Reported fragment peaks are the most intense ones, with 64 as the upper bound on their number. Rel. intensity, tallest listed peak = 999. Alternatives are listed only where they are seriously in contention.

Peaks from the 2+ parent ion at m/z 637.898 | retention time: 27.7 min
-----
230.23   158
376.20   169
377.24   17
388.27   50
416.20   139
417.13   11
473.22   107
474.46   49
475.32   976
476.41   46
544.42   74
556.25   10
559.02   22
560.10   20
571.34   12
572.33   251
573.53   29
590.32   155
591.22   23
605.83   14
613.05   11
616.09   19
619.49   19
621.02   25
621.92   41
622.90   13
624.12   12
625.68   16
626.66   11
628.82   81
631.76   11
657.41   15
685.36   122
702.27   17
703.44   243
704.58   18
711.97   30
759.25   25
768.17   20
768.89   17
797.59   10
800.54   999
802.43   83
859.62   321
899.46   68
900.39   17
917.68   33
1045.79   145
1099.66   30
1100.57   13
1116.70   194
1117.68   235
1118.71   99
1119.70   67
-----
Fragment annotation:
y1 +K[TMT6plex]: 376.20
y2 +V: 475.32
y3 +D: 590.32
y4 +I: 703.44
y5 +V: 802.43
y6 +G: 859.62
b1 +[TMT6plex]-W: 416.20
b2 +G: 473.22
b3 +V: 572.33
b4 +I: 685.36
b5 +D: 800.54
b6 +V: 899.46
a1: 388.27
a3: 544.42
precursor-18^2+: 628.82
y1 isotope: 377.24
b1 isotope: 417.13
y2 isotope: 476.41
b3 isotope: 573.53
y3 isotope: 591.22
y4 isotope: 704.58
b6 isotope: 900.39
Sequence: [TMT6plex]-WGVIDVK[TMT6plex] - 99%
Theoretical neutral mass: 1273.7800 Da | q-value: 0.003 | Observed mass: 1273.781 Da | Peptide ends: one end was not made by the enzyme | Stretches of unproven order: none

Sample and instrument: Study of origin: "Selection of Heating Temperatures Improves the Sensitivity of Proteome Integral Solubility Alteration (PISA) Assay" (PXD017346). Sample origin: Homo sapiens. Digestion enzyme: trypsin. Instrument: Orbitrap Fusion; fragmentation: CID. Fragments were measured at unit resolution, so match them within 0.5 m/z.